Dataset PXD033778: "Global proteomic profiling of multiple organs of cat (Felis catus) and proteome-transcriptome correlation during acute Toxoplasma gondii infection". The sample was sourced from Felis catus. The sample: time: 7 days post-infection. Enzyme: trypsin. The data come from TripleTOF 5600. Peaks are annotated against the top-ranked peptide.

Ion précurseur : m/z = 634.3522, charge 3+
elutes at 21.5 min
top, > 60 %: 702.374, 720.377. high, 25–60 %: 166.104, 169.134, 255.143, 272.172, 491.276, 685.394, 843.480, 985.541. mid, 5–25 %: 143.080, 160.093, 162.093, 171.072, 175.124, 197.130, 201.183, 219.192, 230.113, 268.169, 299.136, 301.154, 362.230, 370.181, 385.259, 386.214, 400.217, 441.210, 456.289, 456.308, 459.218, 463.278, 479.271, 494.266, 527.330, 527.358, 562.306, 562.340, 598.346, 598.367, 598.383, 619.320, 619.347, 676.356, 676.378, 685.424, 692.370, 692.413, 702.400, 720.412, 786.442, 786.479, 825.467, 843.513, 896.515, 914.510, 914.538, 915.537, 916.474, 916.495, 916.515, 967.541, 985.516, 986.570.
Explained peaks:
| m/z | ion |
|---|---|
| 143.080 | internal AA |
| 230.113 | internal AGT |
| 255.143 | y(2)-NH3 |
| 272.172 | y(2) |
| 362.230 | b(1) |
| 385.259 | y(3) |
| 456.289 | y(4) |
| 463.278 | a(2) |
| 491.276 | b(2) |
| 527.330 | y(5) |
| 562.306 | b(3) |
| 598.367 | y(6) |
| 619.347 | b(4) |
| 685.394 | y(7) |
| 702.374 | b(5)-H2O |
| 720.377 | b(5) |
| 786.442 | y(8) |
| 825.467 | y(9)-H2O |
| 843.480 | y(9) |
| 914.510 | y(10) |
| 916.495 | b(7) |
| 967.541 | y(11)-H2O |
| 985.541 | y(11) |
Best candidate: (+304.21)-GEAGTPVAAGTSAAAIPR, probability 99%
Modified residues: an iTRAQ 8-plex tag on the N-terminus; Molecular formula: C74[13C]7H137N24[15N]O27; Monoisotopic mass: 1900.0321 Da; Explained intensity: 53%; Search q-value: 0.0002; Organism: Felis catus